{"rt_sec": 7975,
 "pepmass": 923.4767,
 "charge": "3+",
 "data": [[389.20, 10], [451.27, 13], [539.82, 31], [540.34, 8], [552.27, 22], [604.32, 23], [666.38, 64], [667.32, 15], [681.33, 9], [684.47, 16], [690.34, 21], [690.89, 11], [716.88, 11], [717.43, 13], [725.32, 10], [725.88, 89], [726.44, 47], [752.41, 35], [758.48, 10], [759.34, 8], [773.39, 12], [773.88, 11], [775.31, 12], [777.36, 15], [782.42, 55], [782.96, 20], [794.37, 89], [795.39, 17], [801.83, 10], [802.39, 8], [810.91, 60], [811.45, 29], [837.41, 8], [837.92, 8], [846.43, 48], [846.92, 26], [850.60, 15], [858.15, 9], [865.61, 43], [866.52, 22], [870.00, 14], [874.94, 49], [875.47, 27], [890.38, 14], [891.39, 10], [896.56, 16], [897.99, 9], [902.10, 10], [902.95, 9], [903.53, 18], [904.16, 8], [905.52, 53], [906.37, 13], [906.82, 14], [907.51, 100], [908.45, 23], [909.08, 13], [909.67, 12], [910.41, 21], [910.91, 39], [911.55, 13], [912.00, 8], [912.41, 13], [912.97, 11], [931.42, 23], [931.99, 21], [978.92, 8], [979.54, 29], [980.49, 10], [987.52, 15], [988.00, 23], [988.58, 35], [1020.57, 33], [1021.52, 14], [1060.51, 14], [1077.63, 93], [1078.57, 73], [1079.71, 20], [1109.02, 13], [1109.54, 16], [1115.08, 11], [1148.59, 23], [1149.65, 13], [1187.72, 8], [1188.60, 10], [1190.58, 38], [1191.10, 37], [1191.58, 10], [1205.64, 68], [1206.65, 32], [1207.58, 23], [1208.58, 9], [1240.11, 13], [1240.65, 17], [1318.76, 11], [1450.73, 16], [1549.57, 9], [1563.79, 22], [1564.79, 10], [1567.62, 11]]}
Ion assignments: 389.20 y3, 666.38 y5, 794.37 y6, 907.51 y7, 1020.57 y8, 1077.63 y9, 1148.59 y10, 1205.64 y11, 1318.76 y12, 752.41 b4, 865.61 b5, 979.54 b6, 1450.73 b11, 725.88 b11++, 1563.79 b12, 782.42 b12++, 810.91 b13++, 846.92 b14++, 874.94 b15++, 931.42 b16++, 988.00 b17++, 1190.58 b20++, 1240.11 b21++, 777.36 y6-NH3, 552.27 y4 or b2, 1109.02 y21++ or b19++, 667.32 y5 M+1, 795.39 y6 M+1, 866.52 b5 M+1, 908.45 y7 M+1, 980.49 b6 M+1, 1021.52 y8 M+1, 1149.65 y10 M+1, 1206.65 y11 M+1, 1564.79 b12 M+1
Call: (+304.21)-SC(+57.02)TVLNVEGDALGAGLLQNYVDR
P(correct): 0.99
Mods: a TMTpro tag on the N-terminus and carbamidomethylation on C2
Explained intensity: 52%
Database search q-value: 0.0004
Protein match: Neutral amino acid transporter B(0) (SLC1A5, Q15758)
Residues: 466-488

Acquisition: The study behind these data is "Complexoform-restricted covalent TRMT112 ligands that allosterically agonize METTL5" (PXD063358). Sample organism: Homo sapiens. Experimental condition: strain: Ramos; material: cells; extract: streptavidin enrichment of probe-labelled proteins (protein-directed ABPP); method: TMT multiplex, MS3, Orbitrap; multiplexed conditions: DMSO or competitors FWG-1A, FWG-1B, FWG-2A, FWG-2B (50 µM, 3 h) followed by alkyne probes FWG-3A, FWG-3B, FWG-4A, FWG-4B (10 µM, 1 h); fraction: 07. The digestion used trypsin. For these spectra the fragmentation method was CID. MS2 resolution: low (0.5 m/z tolerance).